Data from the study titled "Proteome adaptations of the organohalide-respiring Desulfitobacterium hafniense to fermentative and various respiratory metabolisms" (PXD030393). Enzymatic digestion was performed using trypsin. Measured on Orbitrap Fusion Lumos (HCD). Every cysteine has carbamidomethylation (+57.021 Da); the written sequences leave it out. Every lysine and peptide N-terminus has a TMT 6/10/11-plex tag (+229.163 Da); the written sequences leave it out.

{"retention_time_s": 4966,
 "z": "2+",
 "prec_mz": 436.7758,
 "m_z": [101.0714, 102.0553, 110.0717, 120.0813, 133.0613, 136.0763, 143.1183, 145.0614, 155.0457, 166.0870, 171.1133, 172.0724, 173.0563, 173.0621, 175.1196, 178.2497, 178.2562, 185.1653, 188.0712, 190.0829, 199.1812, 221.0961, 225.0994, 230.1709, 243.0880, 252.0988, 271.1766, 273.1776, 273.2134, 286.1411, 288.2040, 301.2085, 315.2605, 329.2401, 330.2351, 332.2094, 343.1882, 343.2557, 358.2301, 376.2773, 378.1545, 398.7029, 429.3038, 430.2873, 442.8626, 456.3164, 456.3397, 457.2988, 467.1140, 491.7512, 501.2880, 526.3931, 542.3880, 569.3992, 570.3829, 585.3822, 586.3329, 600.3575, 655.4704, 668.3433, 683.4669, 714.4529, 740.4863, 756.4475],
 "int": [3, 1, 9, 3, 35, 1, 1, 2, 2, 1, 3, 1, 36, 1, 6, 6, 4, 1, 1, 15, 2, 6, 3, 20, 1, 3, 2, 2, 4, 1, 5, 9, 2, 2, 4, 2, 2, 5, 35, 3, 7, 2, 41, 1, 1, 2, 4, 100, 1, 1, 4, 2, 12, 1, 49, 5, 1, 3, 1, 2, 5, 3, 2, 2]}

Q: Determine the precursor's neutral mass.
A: Computed: 871.537 Da. Method: (m/z − 1.00728) × 2.

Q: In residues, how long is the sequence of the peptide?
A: 7 residues long.

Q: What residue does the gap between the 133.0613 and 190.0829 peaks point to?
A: Spacing 57.0216 -> glycine (G), residue mass 57.0215.

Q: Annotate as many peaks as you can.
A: y1+ +N at 133.0613, y2+ +G at 190.0829, b1+ +A at 301.2085, b2+ +G at 358.2301, b3+ +V at 457.2988, b4+ +I at 570.3829, b5+ +L at 683.4669, b6+ +G at 740.4863, y2-H2O+ at 172.0724, y2-NH3+ at 173.0563, y3-NH3+ at 286.1411, a1+ at 273.2134, a2+ at 330.2351, a3+ at 429.3038, a4+ at 542.3880, a5+ at 655.4704, internal LG-CO at 143.1183, internal LG at 171.1133, intact tag at 230.1709

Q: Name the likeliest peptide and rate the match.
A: AGVILGN
Probability correct: 98%

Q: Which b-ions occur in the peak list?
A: b1, b2, b3, b4, b5 and b6.

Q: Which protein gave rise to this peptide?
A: Lysine 2,3-aminomutase YodO family protein (Dhaf_1337, B8G275), residues 296 to 302.

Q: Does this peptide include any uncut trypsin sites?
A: Count: 0.